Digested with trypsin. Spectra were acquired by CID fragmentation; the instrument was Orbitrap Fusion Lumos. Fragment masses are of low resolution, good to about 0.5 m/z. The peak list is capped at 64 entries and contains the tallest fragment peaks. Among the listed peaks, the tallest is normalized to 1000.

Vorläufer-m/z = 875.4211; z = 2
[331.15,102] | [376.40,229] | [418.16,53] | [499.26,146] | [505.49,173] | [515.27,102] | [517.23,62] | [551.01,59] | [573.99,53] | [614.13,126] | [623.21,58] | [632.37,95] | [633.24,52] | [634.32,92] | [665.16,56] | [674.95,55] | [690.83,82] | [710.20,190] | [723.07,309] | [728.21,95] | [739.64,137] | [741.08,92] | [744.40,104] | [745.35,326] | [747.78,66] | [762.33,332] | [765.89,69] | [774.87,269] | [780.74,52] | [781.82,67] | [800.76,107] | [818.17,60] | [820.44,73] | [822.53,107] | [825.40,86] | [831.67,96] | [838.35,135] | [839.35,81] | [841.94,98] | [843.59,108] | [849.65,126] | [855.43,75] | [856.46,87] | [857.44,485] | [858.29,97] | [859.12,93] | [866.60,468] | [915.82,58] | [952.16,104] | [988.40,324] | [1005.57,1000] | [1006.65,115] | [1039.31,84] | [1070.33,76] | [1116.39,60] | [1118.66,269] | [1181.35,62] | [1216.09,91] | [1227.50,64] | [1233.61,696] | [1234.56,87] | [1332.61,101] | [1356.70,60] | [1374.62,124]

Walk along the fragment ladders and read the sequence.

For the precursor at m/z 875.4211 in charge state 2+, the neutral mass is 1748.828 Da.

Stepping through the y ions from the C-terminus, beginning from water plus a proton (19.018):
y1 376.40: +357.38 = K(+229.16)
y2 505.49: +129.09 = E
y3 634.32: +128.83 = E
y4 762.33: +128.01 = Q
y6 1005.57: +243.24 = possibly D + Q, or E + N, or G + W, or R + S (order not shown)
y7 1118.66: +113.09 = L/I
y8 1233.61: +114.95 = D
y9 1332.61: +99.00 = V
Difference between MH+ and the last y ion: 417.22 = a gap, left open

b ladder, read from the N-terminal end, beginning with a proton (1.007):
b? 331.15: +330.14 = a gap, left open
b? 418.16: +87.01 = S
b? 517.23: +99.07 = V
b? 632.37: +115.14 = D
b? 745.35: +112.98 = L/I
b? 988.40: +243.05 = possibly D + Q, or E + N, or G + W, or R + S (order not shown)
b? 1116.39: +127.99 = Q
b? 1374.62: +258.23 = maybe E + E
From the last b ion to the whole peptide (MH+ - H2O): 357.20 = K(+229.16)

Partial sequence: (330.14 Da)SVDL(243.05 Da)QEEK(tmt). Read L as L or I.

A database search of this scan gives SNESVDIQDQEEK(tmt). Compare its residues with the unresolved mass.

330.14 = SNE (calculated 330.118)
243.05 = QD (calculated 243.086)
The peptide's calculated mass is 1748.827 Da.

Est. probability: 99%
Peaks accounted for: 331.15 b3, 376.40 y1, 418.16 b4, 499.26 b5-18, 505.49 y2, 517.23 b5, 551.01 y7-18^2, 632.37 b6, 633.24 b6 isotope, 634.32 y3, 728.21 b7-17, 744.40 y4-18, 745.35 b7, 762.33 y4, 765.89 y11-18^2, 774.87 y11^2, 855.43 b8-18, 856.46 b8-17, 866.60 precursor-18^2, 988.40 b9, 1005.57 y6, 1006.65 y6 isotope, 1116.39 b10, 1118.66 y7, 1227.50 b11-18, 1233.61 y8, 1234.56 y8 isotope, 1332.61 y9, 1356.70 b12-18, 1374.62 b12